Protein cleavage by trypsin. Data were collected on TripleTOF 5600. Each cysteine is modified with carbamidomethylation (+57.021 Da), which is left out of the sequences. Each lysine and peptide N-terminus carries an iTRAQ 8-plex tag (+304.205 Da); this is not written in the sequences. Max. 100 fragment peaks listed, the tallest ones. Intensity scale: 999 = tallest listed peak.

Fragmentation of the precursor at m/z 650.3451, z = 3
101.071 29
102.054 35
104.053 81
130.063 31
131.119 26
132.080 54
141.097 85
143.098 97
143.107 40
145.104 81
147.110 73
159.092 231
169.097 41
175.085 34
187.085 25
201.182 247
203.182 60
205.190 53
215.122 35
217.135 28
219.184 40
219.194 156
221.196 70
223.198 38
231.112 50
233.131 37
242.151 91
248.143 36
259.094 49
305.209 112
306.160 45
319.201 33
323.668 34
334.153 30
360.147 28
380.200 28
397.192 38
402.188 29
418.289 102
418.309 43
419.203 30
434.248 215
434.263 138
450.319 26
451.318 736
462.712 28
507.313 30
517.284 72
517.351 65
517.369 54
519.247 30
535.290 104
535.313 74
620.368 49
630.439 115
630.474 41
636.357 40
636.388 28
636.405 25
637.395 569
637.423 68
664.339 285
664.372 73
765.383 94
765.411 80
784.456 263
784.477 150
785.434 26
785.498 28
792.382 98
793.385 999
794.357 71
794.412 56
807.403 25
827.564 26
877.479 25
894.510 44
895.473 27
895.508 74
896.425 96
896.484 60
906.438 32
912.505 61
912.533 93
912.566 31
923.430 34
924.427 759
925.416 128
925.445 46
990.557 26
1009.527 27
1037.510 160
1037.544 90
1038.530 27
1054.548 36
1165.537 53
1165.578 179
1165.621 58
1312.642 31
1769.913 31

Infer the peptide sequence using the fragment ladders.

Neutral precursor mass: 1948.013 Da, from m/z 650.3451 at charge 3+.

From the C-terminus, the y series, with water plus one proton (19.018) as its origin:
y1 451.318: +432.300 = K(+304.21)
y2 637.395: +186.077 = W
y3 784.456: +147.061 = F
y4 912.533: +128.077 = Q
From the last y ion up to MH+: 1036.49 = a gap, left open

From a start of one proton (1.007), the b ions read from the N-terminal end:
b1 434.248: +433.241 = E with the terminal +304.21
b2 535.313: +101.065 = T
b3 664.339: +129.026 = E
b4 793.385: +129.046 = E
b5 924.427: +131.042 = M
b6 1037.510: +113.083 = L/I
b7 1165.578: +128.068 = Q
b8 1312.642: +147.064 = F
Last b ion to MH+ minus water: 618.37 = a gap that fits K(+304.21) + W (order open)

For the matched peptide, ETEEMLQFWK, the calculated mass is 1948.023 Da. The masses do not tell L from I, so that choice is not read from the ladders.

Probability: 99%
Explained peaks:
101.07 → imm Q
102.05 → imm E
104.05 → imm M
159.09 → imm W
242.15 → internal LQ
259.09 → internal EE
306.16 → internal FW-CO
319.20 → y2++
334.15 → internal FW
434.25 → b1
451.32 → y1
507.31 → a2
517.28 → b2-H2O
535.31 → b2
620.37 → y2-NH3
636.36 → a3
637.40 → y2
664.34 → b3
784.46 → y3
793.39 → b4
894.51 → y4-H2O
895.51 → y4-NH3
896.43 → a5
912.53 → y4
924.43 → b5
1037.51 → b6
1165.58 → b7
1312.64 → b8